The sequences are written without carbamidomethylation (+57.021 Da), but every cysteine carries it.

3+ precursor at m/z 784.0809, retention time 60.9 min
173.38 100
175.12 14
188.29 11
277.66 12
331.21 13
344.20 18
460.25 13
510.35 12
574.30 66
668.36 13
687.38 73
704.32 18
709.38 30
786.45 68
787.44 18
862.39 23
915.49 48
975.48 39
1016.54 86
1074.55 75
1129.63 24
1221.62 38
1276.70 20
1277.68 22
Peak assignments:
| m/z | ion |
|---|---|
| 175.12 | y1+ +R |
| 331.21 | y3+ +GV |
| 460.25 | y4+ +E |
| 574.30 | y5+ +N |
| 687.38 | y6+ +L |
| 344.20 | y6++ |
| 786.45 | y7+ +V |
| 915.49 | y8+ +E |
| 1016.54 | y9+ +T |
| 1129.63 | y10+ +L |
| 1276.70 | y11+ +F |
| 704.32 | b7+ |
| 862.39 | b9+ +SA |
| 975.48 | b10+ +I |
| 1074.55 | b11+ +V |
| 1221.62 | b12+ +F |
Rank 1: FGLEGAESAIVFLTEVLNEGVR
Match confidence: firm, 99%
Molecular formula: C106H168N26O34 | Cleavages seen: 13 of 21 | Organism: Ferrimicrobium acidiphilum | Observed mass: 2349.221 Da

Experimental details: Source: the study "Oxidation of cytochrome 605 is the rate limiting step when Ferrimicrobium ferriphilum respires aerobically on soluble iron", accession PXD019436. Derived from Ferrimicrobium acidiphilum DSM 19497. Sample conditions: strain: DSM 19497; material: cells. The protease here was trypsin. MS2 spectra: HCD, acquired on Orbitrap Fusion.